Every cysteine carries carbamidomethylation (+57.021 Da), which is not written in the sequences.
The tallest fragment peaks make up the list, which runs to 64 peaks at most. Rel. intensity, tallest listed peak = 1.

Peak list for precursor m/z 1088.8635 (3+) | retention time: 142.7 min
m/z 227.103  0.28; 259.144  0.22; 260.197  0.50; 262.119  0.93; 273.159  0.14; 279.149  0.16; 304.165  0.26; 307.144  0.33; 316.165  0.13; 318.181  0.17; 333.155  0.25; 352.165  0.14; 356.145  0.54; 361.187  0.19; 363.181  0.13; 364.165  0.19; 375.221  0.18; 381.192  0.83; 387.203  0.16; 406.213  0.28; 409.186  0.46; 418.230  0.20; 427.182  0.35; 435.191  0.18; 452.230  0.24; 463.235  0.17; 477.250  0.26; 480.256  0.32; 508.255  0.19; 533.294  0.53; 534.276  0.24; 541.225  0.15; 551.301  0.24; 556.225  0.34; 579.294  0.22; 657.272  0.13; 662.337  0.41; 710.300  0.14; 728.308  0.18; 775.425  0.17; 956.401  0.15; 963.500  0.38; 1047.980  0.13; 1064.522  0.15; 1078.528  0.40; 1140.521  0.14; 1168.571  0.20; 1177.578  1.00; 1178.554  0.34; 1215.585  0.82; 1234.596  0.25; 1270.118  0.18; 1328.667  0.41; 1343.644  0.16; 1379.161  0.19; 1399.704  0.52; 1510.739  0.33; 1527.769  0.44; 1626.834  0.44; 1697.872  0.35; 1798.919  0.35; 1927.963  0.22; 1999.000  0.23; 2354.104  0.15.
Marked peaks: {"y(22)++": 1177.578, "b(3)+": 262.119, "a(4)+": 381.192, "y(11)+": 1215.585, "internal PEE": 356.145, "y(5)+": 533.294, "y(13)+": 1399.704, "y(2)+": 260.197, "b(4)+": 409.186, "y(15)+": 1626.834, "y(14)+": 1527.769, "y(12)+": 1328.667, "y(6)+": 662.337, "y(10)+": 1078.528, "y(9)+": 963.500, "y(17)+": 1798.919, "internal PEEA": 427.182, "y(16)+": 1697.872, "internal PEEAE": 556.225, "y(14)-NH3+": 1510.739, "internal PE": 227.103, "internal GFV": 304.165, "y(23)++": 1234.596, "internal FAN": 333.155, "a(6)+": 551.301, "y(19)+": 1999.000, "b(6)+": 579.294, "y(18)+": 1927.963, "y(22)-H2O++": 1168.571, "b(5)+": 508.255, "y(26)++": 1379.161, "y(3)+": 375.221, "y(24)++": 1270.118, "internal FVA": 318.181, "y(7)+": 775.425, "y(25)++": 1343.644, "y(20)++": 1064.522, "internal FGF": 352.165, "internal PEEAET": 657.272}
Top candidate: GFGFVAFANPEEAETAVQALHDSTIEGTDLK
Estimated confidence: very strong, 99%
Modified residues: none; Elemental formula: C145H218N36O50; Monoisotopic mass: 3263.5623 Da; Explained intensity: 74%; Backbone bonds with an ion: 24 of 30; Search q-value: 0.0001; Precursor neutral mass: 3263.569 Da; Stretches of unproven order: G1-G3, P10-E11, S23-T24, G27-T28, L30-K31

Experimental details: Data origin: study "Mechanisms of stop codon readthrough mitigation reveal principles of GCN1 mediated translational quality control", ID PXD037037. The study's record names Caenorhabditis elegans and Homo sapiens. Peptides were produced with trypsin as the protease. The fragmentation method was HCD, and the measurements were made on Q Exactive HF.